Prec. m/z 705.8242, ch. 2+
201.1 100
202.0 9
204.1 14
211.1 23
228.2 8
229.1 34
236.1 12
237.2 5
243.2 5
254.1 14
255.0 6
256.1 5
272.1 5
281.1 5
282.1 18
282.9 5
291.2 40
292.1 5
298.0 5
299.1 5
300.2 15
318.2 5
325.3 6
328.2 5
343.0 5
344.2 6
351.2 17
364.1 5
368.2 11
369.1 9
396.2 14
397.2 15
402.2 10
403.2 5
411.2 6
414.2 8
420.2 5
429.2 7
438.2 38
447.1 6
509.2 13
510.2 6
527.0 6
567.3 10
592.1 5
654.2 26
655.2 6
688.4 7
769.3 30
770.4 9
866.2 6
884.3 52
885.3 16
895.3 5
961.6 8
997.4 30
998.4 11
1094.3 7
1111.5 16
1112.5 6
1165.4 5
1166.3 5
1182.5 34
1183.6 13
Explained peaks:
ion	m/z
y2 +GK	204.1
y3 +S	291.2
y4 +F	438.2
y5 +E	567.3
y6 +S	654.2
y7 +D	769.3
y8 +D	884.3
y9 +L	997.4
y10 +N	1111.5
y11 +A	1182.5
b2 +EV	229.1
b3 +A	300.2
b4 +N	414.2
y4-H2O	420.2
y8-H2O	866.2
y11-NH3	1165.4
b2-H2O	211.1
b3-H2O	282.1
b4-H2O	396.2
b4-NH3	397.2
b5-H2O	509.2
a2	201.1
a3	272.1
y6 isotope	655.2
y7 isotope	770.4
y8 isotope	885.3
y9 isotope	998.4
y10 isotope	1112.5
y11 isotope	1183.6
Suggested sequence: EVANLDDSEFSGK
Certainty: 99%
Modifications: none; Molecular formula: C59H91N15O25; Calculated monoisotopic mass: 1409.6311 Da; Precursor mass error: +2.0 ppm; Intensity explained: 72%; Cleavages seen: 10 of 12; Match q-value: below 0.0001; Source protein: Toxin YobL (yobL, O34330); Position in protein: 36-48; Taxon: Bacillus subtilis; Order not shown by the fragments: E1-V2, G12-K13

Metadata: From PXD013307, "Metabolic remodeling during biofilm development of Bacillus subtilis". The sample comes from Bacillus subtilis subsp. subtilis NCIB 3610 = ATCC 6051 = DSM 10. The peptides come from proteins digested with trypsin. The fragments were produced by HCD. Expect fragment mass errors of up to 0.5 m/z.